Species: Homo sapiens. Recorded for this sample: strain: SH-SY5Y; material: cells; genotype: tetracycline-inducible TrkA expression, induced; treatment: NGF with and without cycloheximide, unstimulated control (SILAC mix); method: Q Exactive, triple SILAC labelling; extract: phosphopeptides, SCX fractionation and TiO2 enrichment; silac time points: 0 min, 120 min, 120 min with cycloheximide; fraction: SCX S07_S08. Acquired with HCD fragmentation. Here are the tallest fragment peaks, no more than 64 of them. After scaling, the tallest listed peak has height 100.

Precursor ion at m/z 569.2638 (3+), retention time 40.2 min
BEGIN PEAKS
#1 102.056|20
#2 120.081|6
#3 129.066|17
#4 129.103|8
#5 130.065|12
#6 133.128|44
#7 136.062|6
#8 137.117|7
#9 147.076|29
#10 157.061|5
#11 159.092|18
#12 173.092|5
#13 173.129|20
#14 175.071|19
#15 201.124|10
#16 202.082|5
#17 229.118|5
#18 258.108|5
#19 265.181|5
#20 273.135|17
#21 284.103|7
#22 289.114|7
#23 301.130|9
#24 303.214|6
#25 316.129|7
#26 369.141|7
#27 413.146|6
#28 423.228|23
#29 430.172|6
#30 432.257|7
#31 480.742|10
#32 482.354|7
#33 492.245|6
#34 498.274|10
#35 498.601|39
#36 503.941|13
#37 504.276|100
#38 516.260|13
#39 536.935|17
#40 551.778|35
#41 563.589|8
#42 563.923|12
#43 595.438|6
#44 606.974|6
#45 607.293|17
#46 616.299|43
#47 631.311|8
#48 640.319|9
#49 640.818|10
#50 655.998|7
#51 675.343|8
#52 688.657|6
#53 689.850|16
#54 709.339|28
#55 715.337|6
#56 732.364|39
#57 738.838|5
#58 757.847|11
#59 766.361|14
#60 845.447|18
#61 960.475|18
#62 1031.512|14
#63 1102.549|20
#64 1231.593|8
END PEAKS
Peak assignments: {"303.214": "y2", "432.257": "y3", "675.343": "y5", "732.364": "y6", "845.447": "y7", "423.228": "y7²⁺", "960.475": "y8", "480.742": "y8²⁺", "1031.512": "y9", "516.260": "y9²⁺", "1102.549": "y10", "551.778": "y10²⁺", "1231.593": "y11", "616.299": "y11²⁺", "709.339": "y12²⁺", "766.361": "y13²⁺", "175.071": "b2", "289.114": "b3", "129.103": "y1-H2O", "715.337": "y6-NH3", "607.293": "y11-H2O²⁺", "757.847": "y13-NH3²⁺", "157.061": "b2-H2O", "147.076": "a2", "563.589": "parent-NH3³⁺", "201.124": "internal DL-CO", "202.082": "internal SN", "229.118": "internal DL", "258.108": "internal AAD", "273.135": "internal NW-CO", "301.130": "internal NW", "316.129": "internal WE", "430.172": "internal NWE", "102.056": "imm. E", "159.092": "imm. W", "563.923": "parent-NH3³⁺ M+1"}
Best candidate: SSNWEAADLGNEERK (prob. 99%)
Modified residues: none; Elemental formula: C70H108N22O28; Organism: Homo sapiens; Stretches of unproven order: N11-E12, R14-K15